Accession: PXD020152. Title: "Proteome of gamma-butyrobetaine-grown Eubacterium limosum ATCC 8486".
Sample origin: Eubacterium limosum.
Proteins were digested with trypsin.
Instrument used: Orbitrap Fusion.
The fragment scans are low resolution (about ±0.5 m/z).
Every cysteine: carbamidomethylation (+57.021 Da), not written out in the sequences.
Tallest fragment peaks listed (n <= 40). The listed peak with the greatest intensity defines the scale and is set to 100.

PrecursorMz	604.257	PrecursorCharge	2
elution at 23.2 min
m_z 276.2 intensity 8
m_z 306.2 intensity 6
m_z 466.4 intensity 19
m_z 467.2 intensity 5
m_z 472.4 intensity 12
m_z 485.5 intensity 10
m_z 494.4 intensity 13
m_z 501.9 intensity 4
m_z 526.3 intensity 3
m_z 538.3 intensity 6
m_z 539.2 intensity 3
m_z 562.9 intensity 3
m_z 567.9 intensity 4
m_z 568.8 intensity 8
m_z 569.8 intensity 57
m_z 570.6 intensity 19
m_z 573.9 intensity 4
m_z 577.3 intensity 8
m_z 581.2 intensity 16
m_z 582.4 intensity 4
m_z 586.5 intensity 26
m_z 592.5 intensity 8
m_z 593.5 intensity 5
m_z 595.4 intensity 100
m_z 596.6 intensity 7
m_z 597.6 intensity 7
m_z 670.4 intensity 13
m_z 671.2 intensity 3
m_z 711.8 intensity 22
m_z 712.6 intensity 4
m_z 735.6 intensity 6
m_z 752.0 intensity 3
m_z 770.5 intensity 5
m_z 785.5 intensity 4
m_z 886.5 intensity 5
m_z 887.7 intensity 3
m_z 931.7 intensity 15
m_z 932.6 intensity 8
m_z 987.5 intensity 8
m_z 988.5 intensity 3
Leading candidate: GYTTDGSGYMR
Posterior probability: 99%
Monoisotopic mass: 1206.4975 Da; Backbone bonds with an ion: 6 of 10; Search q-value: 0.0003; Protein match: Shikimate dehydrogenase (NADP(+)) (aroE, A0AAC9QVJ5); Position in protein: 104-114; Taxon: Eubacterium limosum; Precursor neutral mass: 1206.499 Da
Fragment ions: 306.2: y2, 485.5: y9-H2O^2, 494.4: y9^2, 526.3: y4, 538.3: b5, 539.2: b5 iso1, 577.3: b6-H2O, 670.4: y6, 671.2: y6 iso1, 785.5: y7, 886.5: y8, 987.5: y9, 988.5: y9 iso1